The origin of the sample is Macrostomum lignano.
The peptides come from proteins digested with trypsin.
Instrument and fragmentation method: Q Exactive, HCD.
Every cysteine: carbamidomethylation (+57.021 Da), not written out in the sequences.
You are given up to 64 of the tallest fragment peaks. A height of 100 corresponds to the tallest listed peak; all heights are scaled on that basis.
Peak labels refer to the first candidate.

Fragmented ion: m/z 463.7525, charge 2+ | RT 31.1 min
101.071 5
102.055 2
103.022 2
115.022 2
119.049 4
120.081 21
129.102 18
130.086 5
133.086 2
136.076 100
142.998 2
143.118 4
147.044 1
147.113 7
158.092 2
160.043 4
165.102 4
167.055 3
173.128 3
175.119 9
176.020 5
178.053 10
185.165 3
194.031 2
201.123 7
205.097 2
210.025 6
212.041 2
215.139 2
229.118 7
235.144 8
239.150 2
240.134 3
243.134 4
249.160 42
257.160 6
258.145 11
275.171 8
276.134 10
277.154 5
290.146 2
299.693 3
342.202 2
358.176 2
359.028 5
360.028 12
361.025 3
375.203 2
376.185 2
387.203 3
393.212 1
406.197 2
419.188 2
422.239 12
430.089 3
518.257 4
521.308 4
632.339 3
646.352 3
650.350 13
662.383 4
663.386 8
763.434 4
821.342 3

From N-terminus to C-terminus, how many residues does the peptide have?
Number of residues: 7.

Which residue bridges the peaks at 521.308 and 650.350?
The interval measures 129.042 and matches glutamate (E), residue mass 129.043.

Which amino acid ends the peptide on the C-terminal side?
Lysine, symbol K.

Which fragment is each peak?
Imm-Y at 136.076 | a2 at 249.160 | Imm-F at 120.081 | y1-H2O at 129.102 | y5 at 650.350 | y3 at 422.239 | y2-NH3 at 258.145 | int(FQ) at 276.134 | y2 at 275.171 | y1 at 147.113 | int(EV) at 229.118 | int(EV-CO) at 201.123 | y2-H2O at 257.160 | Imm-Q at 101.071 | y1-NH3 at 130.086 | b2 at 277.154 | y4 at 521.308 | y6 at 763.434 | int(IE) at 243.134 | y5-H2O at 632.339 | Imm-E at 102.055 | int(EVF-H2O) at 358.176 | int(IEV) at 342.202 | int(VFQ) at 375.203 | int(IE-CO) at 215.139 | b3 at 406.197 | int(EVF) at 376.185

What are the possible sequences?
  YIEVFQK 99%

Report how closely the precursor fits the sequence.
Using the theoretical m/z of 463.7527, one obtains an error of -0.5 ppm.

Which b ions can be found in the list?
b2 and b3.